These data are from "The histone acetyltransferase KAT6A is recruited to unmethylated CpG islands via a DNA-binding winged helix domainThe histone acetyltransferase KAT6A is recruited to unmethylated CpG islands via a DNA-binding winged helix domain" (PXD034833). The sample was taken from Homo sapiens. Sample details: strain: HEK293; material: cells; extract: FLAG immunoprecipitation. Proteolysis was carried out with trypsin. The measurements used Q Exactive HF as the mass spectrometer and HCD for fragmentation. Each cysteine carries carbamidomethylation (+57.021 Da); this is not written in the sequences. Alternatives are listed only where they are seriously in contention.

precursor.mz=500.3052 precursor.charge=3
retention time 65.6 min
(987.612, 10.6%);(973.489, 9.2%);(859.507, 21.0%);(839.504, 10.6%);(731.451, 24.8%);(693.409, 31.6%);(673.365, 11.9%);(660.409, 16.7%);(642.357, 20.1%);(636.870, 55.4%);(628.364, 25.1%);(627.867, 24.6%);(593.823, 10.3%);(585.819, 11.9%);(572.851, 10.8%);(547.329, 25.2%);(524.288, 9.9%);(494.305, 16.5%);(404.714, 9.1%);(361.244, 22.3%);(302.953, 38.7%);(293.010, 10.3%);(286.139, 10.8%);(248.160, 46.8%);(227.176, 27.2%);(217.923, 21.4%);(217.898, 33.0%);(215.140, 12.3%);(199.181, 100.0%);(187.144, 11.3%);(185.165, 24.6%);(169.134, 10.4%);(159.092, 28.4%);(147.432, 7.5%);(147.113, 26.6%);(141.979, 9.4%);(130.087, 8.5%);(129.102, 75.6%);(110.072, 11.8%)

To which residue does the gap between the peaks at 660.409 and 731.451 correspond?
Taking the difference yields 71.042, in agreement with alanine (A), residue mass 71.037.

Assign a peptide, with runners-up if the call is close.
1. LLEGVKQALWLTK: almost certain

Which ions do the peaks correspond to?
129.102 (y1-H2O+), 130.087 (y1-NH3+), 147.113 (y1+), 159.092 (immonium W), 187.144 (int. LT-CO), 199.181 (a2+), 215.140 (int. LT), 227.176 (b2+), 248.160 (y2+), 286.139 (int. EGV), 361.244 (y3+), 494.305 (y8++), 547.329 (y4+), 627.867 (y11-H2O++), 628.364 (y11-NH3++), 636.870 (y11++), 660.409 (y5+), 693.409 (y12++), 731.451 (y6+), 839.504 (b8+), 859.507 (y7+), 987.612 (y8+)

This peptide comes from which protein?
Large ribosomal subunit protein mL37 (MRPL37, Q9BZE1), residues 113 to 125.

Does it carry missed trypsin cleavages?
1; cleavage was missed after K6.